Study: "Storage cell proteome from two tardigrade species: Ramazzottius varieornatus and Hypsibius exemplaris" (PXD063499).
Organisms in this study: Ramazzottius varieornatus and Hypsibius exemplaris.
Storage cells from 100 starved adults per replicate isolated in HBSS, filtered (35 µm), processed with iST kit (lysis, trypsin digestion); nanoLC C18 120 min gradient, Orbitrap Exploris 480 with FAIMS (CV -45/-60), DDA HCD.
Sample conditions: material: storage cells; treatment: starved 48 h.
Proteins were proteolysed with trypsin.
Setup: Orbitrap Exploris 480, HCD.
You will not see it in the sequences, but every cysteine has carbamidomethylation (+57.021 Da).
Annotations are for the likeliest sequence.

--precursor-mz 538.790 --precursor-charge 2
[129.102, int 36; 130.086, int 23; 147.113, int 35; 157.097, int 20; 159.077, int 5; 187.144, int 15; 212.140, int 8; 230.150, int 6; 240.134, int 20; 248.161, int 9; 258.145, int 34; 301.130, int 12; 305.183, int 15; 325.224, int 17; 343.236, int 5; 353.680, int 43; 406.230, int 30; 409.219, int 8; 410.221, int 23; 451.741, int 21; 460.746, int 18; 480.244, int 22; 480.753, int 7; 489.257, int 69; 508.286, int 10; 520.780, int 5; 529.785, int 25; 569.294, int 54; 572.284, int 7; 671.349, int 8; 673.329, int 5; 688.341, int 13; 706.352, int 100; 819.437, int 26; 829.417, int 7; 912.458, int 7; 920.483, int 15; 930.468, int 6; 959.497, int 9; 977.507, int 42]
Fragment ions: y1 +K 147.11 | y2 +T 248.16 | y3 +G 305.18 | y4 +T 406.23 | y5 +Y 569.29 | y6 +H 706.35 | y6(2+) 353.68 | y7 +I 819.44 | y7(2+) 410.22 | y8 +T 920.48 | y8(2+) 460.75 | y9 +G 977.51 | y9(2+) 489.26 | b2 +VG 157.10 | b3 +T 258.15 | b5 +IH 508.29 | b6 +Y 671.35 | b8 +TG 829.42 | b9 +T 930.47 | y1-NH3 130.09 | y6-H2O 688.34 | y8-H2O(2+) 451.74 | y9-H2O 959.50 | b3-H2O 240.13 | b9-H2O 912.46 | a2 129.10 | a3 230.15 | parent-H2O(2+) 529.79 | int(GT) 159.08 | int(HY) 301.13 | int(GTIH) 409.22
Top hit: VGTIHYTGTK (prob. 99%)
Monoisotopic mass: 1075.5662 Da; Protein: SAHS8 (RvY_02430-1, A0A1D1UJQ1); Position in protein: 126-135; Organism: Ramazzottius varieornatus; Precursor neutral mass: 1075.565 Da; Specificity: one end was not made by the enzyme